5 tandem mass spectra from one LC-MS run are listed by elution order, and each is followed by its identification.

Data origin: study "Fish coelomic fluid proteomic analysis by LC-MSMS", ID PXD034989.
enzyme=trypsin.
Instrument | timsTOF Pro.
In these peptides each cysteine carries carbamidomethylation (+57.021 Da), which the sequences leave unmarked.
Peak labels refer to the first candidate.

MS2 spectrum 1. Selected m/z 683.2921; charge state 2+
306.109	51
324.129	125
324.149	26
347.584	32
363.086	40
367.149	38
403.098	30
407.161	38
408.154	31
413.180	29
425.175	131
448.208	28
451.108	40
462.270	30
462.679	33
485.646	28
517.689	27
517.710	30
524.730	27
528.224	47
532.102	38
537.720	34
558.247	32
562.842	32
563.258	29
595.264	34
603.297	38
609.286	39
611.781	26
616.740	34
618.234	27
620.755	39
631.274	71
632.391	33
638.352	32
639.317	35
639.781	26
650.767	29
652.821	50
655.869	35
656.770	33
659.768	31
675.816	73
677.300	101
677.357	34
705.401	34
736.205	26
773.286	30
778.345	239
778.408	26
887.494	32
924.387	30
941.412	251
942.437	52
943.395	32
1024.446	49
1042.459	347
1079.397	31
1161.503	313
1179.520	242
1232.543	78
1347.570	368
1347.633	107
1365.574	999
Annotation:
- 1365.57: precursor
- 1042.46: y8
- 1161.50: y9-H2O
- 941.41: y7
- 1179.52: y9
- 778.35: y6
- 425.18: b4
- 324.13: b3
- 677.30: y5
- 1232.54: y10-H2O
- 1024.45: y8-H2O
- 407.16: b4-H2O
- 924.39: y7-NH3
- 563.26: y4
Possible peptides:
1) DAHTYTNDCIR (prob. 0.99)

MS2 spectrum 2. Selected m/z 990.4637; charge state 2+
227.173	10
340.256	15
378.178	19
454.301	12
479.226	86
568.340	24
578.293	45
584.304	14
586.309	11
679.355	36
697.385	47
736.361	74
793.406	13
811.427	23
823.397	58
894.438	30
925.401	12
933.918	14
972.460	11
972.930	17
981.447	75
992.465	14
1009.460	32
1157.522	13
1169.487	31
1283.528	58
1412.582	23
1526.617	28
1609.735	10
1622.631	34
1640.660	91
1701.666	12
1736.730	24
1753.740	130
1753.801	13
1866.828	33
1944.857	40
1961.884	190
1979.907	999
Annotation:
- 1979.91: precursor
- 1753.74: y16
- 1640.66: y15
- 479.23: y4
- 981.45: precursor-H2O^2
- 736.36: y7
- 823.40: y8
- 1283.53: y12
- 697.39: b6
- 578.29: y5
- 1622.63: y15-H2O
- 1866.83: y17
- 1009.46: y10
- 1169.49: y11
- 894.44: y9
- 1526.62: y14
- 1736.73: y16-NH3
- 568.34: b5
- 1412.58: y13
- 811.43: b7
- 378.18: y3
- 340.26: b3
- 933.92: y17^2
- 1157.52: b10
- 793.41: b7-H2O
- 454.30: b4
- 925.40: y17-NH3^2
- 227.17: b2
Possible peptides:
1) ILINNENCDASGTVTCAK (prob. 0.99)

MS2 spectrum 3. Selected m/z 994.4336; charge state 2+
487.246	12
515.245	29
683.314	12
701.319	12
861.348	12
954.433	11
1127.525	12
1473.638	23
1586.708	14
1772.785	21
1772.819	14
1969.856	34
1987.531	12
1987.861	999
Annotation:
- 1987.86: precursor
- 515.25: b5
- 1473.64: y12
- 1586.71: y13
- 701.32: b6
- 1127.53: y10
- 487.25: a5
- 683.31: b6-H2O
- 861.35: b7
Possible peptides:
1) TDGQLWCATSADYEKDK (prob. 0.90)

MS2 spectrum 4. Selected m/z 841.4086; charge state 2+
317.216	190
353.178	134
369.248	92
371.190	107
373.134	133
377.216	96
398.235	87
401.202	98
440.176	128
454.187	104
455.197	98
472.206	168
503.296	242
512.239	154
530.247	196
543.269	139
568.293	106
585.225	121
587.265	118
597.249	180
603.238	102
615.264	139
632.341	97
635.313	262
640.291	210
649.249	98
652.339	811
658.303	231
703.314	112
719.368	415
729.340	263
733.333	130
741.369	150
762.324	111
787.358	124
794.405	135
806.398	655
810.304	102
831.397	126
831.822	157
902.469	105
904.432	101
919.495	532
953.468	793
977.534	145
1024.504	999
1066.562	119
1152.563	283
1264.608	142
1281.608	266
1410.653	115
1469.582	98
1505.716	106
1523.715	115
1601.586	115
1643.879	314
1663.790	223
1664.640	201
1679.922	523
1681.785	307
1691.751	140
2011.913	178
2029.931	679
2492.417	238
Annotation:
- 1024.50: y9
- 953.47: y8
- 806.40: y7
- 719.37: y6
- 1152.56: y10
- 1281.61: y11
- 729.34: b7
- 503.30: y4
- 658.30: b6
- 640.29: b6-H2O
- 530.25: b5
- 317.22: y3
- 512.24: b5-H2O
- 1523.72: y13
- 1410.65: y12
- 1505.72: y13-H2O
- 401.20: b4
- 632.34: y5
Possible peptides:
1) ASLEEQAFSSEWGLK (prob. 0.99)

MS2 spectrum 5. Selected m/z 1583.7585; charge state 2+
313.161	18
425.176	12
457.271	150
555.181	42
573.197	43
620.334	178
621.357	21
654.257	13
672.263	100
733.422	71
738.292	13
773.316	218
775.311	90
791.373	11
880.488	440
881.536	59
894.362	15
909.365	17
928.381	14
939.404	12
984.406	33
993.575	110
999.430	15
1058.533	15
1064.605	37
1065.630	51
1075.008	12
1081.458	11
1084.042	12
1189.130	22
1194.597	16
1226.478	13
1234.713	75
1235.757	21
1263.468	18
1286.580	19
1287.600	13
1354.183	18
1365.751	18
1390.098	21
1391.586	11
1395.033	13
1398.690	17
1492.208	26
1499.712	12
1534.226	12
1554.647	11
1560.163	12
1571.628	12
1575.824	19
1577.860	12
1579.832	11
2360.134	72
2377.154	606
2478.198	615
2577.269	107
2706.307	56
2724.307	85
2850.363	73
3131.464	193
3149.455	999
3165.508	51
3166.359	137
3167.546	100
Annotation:
- 2478.20: y23
- 2377.15: y22
- 880.49: y7
- 773.32: b8-NH3
- 620.33: y5
- 457.27: y4
- 993.58: y8
- 2577.27: y24
- 672.26: b7-NH3
- 1234.71: y11
- 2850.36: y27
- 2360.13: y22-NH3
- 733.42: y6
- 2706.31: y25
- 573.20: b6-NH3
- 1064.61: y9
- 984.41: b10-NH3
- 1571.63: b16-NH3
- 1081.46: b11-NH3
Possible peptides:
1) QGMGSEVTPNPDSSNSQSEGLAIFIYNVPK (prob. 0.90)